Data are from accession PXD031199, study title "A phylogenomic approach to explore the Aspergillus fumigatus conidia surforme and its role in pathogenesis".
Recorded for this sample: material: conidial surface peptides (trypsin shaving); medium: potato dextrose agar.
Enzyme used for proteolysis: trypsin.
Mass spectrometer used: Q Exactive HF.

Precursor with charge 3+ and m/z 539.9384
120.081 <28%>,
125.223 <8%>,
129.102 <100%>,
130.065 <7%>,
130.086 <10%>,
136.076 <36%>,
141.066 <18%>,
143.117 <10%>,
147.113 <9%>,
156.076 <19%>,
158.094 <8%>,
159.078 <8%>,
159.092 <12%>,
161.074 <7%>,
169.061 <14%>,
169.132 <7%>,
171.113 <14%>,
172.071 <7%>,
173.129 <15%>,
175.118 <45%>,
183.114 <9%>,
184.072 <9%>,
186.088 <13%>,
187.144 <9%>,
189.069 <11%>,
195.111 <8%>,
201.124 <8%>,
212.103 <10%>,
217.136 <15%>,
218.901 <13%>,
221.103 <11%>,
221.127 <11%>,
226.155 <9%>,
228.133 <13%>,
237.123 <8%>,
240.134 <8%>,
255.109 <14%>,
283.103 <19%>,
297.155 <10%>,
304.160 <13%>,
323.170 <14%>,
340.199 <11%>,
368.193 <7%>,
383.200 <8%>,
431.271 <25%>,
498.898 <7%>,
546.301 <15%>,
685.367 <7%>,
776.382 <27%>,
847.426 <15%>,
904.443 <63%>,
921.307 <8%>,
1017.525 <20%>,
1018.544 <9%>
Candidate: ANGGLGMIGATEDQKR
Probability correct: 50%
Runners-up: ANGGLGMLGATEDQKR [50%]
Mass alone cannot separate the I and L versions.
Neutral mass: 1616.793 Da
Peak identities for the first candidate: 175.118 -> y1 | 431.271 -> y3 | 546.301 -> y4 | 776.382 -> y6 | 847.426 -> y7 | 904.443 -> y8 | 1017.525 -> y9 | 186.088 -> b2 | 169.061 -> b2-NH3 | 283.103 -> b4-NH3 | 158.094 -> a2 | 228.133 -> GGL internal